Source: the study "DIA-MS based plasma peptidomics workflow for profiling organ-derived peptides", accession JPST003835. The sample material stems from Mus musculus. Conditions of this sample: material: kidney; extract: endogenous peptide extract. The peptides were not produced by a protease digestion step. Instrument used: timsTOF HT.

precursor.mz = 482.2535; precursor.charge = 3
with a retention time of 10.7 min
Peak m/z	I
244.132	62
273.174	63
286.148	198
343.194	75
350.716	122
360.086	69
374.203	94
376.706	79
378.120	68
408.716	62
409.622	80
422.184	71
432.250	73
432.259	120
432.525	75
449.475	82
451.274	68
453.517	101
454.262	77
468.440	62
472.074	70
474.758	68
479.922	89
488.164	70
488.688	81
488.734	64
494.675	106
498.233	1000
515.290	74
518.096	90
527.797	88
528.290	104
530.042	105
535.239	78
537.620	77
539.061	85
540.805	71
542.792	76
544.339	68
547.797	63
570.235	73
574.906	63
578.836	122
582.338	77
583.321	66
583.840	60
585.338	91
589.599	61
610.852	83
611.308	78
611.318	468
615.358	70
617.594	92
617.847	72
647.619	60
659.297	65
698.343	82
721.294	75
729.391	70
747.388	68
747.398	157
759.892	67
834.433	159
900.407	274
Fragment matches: y3 at 432.26, y4^2 at 273.17, y6 at 747.40, y6^2 at 374.20, y7 at 834.43, b2 at 286.15, b4 at 498.23, b5 at 611.32, b6 at 698.34, b8 at 900.41, y6-18 at 729.39, y7-18^2 at 408.72, a5 at 583.32
Likeliest peptide: REPDLSSDIKER, near certain, 99%
Mass error: +4.8 ppm
Cleavages seen: 6 of 11
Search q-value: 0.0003
Order taken from the database: R1-E2, P3-D4, S7-D8, K10-R12